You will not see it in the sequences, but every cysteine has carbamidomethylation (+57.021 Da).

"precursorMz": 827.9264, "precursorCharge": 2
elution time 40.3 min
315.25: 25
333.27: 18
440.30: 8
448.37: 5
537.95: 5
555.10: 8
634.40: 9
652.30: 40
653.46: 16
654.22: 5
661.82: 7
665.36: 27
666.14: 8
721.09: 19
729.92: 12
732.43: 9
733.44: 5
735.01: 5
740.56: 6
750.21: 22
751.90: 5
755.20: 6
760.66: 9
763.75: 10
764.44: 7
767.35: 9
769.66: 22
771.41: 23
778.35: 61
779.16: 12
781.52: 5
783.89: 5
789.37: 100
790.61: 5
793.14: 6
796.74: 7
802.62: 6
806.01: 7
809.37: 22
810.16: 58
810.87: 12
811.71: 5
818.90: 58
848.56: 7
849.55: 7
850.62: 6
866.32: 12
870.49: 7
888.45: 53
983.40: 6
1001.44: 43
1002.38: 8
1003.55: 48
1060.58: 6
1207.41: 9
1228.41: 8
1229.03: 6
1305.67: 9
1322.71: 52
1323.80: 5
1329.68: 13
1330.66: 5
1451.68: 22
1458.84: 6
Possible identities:
1) VPETNLLVHGFDEGK (0.99)
Modifications: none
Formula: C74H115N19O24
Calculated monoisotopic mass: 1653.8362 Da
Error: +1.2 ppm
Measured neutral mass: 1653.838 Da
Peak identities:
789.37  y7
778.35  y14²⁺
818.90  precursor-H2O²⁺
888.45  y8
1322.71  b12
1003.55  b9
1001.44  y9
652.30  y6
665.36  y12²⁺
315.25  y3-H2O
771.41  y7-H2O
1451.68  b13
721.09  y13-H2O²⁺
333.27  y3
653.46  y6+i
1329.68  y12
729.92  y13²⁺
767.35  b7
1305.67  b12-NH3
1002.38  y9+i
661.82  b12²⁺
848.56  b8-H2O
870.49  y8-H2O
1458.84  y13
1060.58  b10
1323.80  b12+i
448.37  y4
1330.66  y12+i

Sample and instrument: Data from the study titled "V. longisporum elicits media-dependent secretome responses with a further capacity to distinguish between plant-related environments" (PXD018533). The sample material stems from Verticillium longisporum. The sample: strain: Vl43; material: culture supernatant (exoproteome); medium: simulated xylem medium; time: 4 days in test medium after 4 days pre-culture. Digestion enzyme: trypsin. The instrument in this experiment was LTQ Orbitrap Velos; ions were fragmented by CID. Expect fragment mass errors of up to 0.5 m/z.